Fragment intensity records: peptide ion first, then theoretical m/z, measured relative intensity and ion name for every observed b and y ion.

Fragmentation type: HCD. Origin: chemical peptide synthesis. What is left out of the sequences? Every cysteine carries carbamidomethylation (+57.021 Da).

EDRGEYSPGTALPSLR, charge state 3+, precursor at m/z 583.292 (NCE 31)
175.119  8 "y1"
236.648  13 "y4++"
293.190  2 "y5++"
375.235  4 "y3"
456.269  16 "y9++"
467.699  4 "b8++"
472.288  100 "y4"
499.785  3 "y10++"
546.733  4 "b10++"
582.252  4 "b11++"
585.372  30 "y5"
587.242  8 "b5"
656.409  24 "y6"
750.305  17 "b6"
757.457  11 "y7"
814.478  19 "y8"
837.337  51 "b7"
911.531  10 "y9"
991.412  7 "b9"
1092.459  2 "b10"
1163.496  9 "b11"

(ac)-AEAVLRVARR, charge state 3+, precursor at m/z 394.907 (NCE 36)
175.119  100 "y1"
243.098  7 "b2"
251.166  3 "y4++"
314.135  4 "b3"
329.217  3 "y5++"
385.759  10 "y6++"
402.257  2 "y3"
435.293  14 "y7++"
470.812  30 "y8++"
501.326  2 "y4"
535.333  21 "y9++"

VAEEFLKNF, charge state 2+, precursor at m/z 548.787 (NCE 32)
166.086  62 "y1"
171.113  100 "b2"
261.158  6 "y4++"
280.129  26 "y2"
300.155  21 "b3"
408.224  79 "y3"
409.226  15 "b7++"
429.198  13 "b4"
521.308  29 "y4"
576.266  7 "b5"
668.377  28 "y5"
689.350  7 "b6"
797.419  26 "y6"
926.462  30 "y7"
931.488  11 "b8"
997.499  31 "y8"

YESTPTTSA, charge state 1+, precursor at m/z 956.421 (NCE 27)
278.135  7 "y3"
293.113  8 "b2"
379.182  2 "y4"
380.145  2 "b3"
476.235  100 "y5"
481.193  3 "b4"
577.283  9 "y6"
578.246  1 "b5"
664.315  3 "y7"
679.293  4 "b6"
780.341  4 "b7"
867.373  2 "b8"

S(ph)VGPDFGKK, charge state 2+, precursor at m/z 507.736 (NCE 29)
147.113  12 "y1"
267.074  8 "b2"
275.208  3 "y2"
324.096  4 "b3"
332.229  8 "y3"
346.192  24 "y6++"
374.703  54 "y7++"
424.237  8 "y8++"
479.298  22 "y4"
594.325  6 "y5"
691.377  65 "y6"
748.399  100 "y7"
847.467  6 "y8"

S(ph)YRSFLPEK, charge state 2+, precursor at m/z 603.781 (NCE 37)
147.113  65 "y1"
276.155  22 "y2"
373.208  100 "y3"
438.751  3 "y7++"
486.292  6 "y4"
487.170  2 "b3"
520.282  15 "y8++"
574.202  1 "b4"
720.393  4 "y6"
721.271  10 "b5"
834.355  15 "b6"
876.494  1 "y7"
1060.450  1 "b8"

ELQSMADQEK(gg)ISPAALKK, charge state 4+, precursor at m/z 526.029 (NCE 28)
147.113  18 "y1"
230.168  2 "y4++"
243.134  27 "b2"
275.208  9 "y2"
314.213  52 "y6++"
357.229  4 "y9+++"
357.729  32 "y7++"
371.193  6 "b3"
388.292  7 "y3"
414.271  9 "y8++"
442.930  3 "y11+++"
458.225  5 "b4"
459.329  18 "y4"
504.951  25 "y13+++"
530.366  18 "y5"
535.340  18 "y9++"
548.631  16 "y14+++"
577.642  20 "y15+++"
599.861  18 "y10++"
620.328  9 "y16+++"
627.419  78 "y6"
652.335  4 "b17+++"
663.891  17 "y11++"
714.451  53 "y7"
721.404  31 "y12++"
756.923  100 "y13++"
822.443  12 "y14++"
827.535  15 "y8"
865.959  7 "y15++"